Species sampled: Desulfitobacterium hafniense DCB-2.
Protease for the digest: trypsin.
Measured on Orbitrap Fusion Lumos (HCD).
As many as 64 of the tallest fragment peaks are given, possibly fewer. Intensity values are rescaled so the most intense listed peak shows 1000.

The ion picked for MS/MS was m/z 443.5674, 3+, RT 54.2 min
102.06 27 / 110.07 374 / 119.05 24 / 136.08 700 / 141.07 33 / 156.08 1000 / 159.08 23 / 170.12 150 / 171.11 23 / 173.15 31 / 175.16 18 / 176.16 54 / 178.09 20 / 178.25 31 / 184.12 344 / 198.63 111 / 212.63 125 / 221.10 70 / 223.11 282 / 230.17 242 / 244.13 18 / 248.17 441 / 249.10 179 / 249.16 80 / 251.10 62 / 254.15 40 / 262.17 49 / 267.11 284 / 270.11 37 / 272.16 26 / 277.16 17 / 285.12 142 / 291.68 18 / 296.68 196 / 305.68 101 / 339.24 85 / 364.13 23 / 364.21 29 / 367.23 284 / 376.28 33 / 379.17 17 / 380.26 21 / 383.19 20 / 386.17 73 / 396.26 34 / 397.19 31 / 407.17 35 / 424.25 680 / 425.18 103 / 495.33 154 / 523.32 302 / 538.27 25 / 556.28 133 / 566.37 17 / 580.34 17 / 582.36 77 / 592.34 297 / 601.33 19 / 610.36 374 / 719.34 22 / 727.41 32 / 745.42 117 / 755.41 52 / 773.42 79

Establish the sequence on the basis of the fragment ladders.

The precursor, m/z 443.5674 with charge state 3+, has neutral mass 1327.680 Da.

Series: y; read from: C-terminus; start: water plus a proton (19.018):
y1 156.08: +137.06 = H
y2 285.12: +129.04 = E
y3 386.17: +101.05 = T
y5 556.28: +170.11 = a gap (could be A + V, or G + L/I, in either order)
y6 719.34: +163.06 = Y
Subtract the last y ion from the whole peptide (MH+): 609.35 = a stretch that the mass alone does not identify

Series: b; read from: N-terminus; start: a proton (1.007):
b1 367.23: +366.22 = H with the terminal +229.16
b2 424.25: +57.02 = G
b3 523.32: +99.07 = V
b4 610.36: +87.04 = S
b5 773.42: +163.06 = Y

Result: [TMT6plex]-HGVSY<gap 170.11>TEH, incomplete where a mass is shown.

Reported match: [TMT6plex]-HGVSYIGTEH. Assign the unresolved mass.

IG accounts for the 170.11 gap (calc. 170.106).
Calculated mass 1327.672 Da; observed 1327.680 Da.

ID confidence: 99%
Matched peaks:
mz,ion
156.08,y1
285.12,y2
386.17,y3
556.28,y5
719.34,y6
367.23,b1
184.12,b1^2
424.25,b2
212.63,b2^2
523.32,b3
262.17,b3^2
610.36,b4
305.68,b4^2
773.42,b5
267.11,y2-H2O
425.18,y4-H2O
538.27,y5-H2O
592.34,b4-H2O
296.68,b4-H2O^2
755.41,b5-H2O
339.24,a1
396.26,a2
495.33,a3
582.36,a4
745.42,a5
141.07,internal GT-H2O
159.08,internal GT
171.11,internal IG
223.11,internal SY-CO
244.13,internal GVS
249.16,internal YI-CO
251.10,internal SY
254.15,internal IGT-H2O
272.16,internal IGT
277.16,internal YI
102.06,Imm-E
110.07,Imm-H
136.08,Imm-Y
230.17,whole tag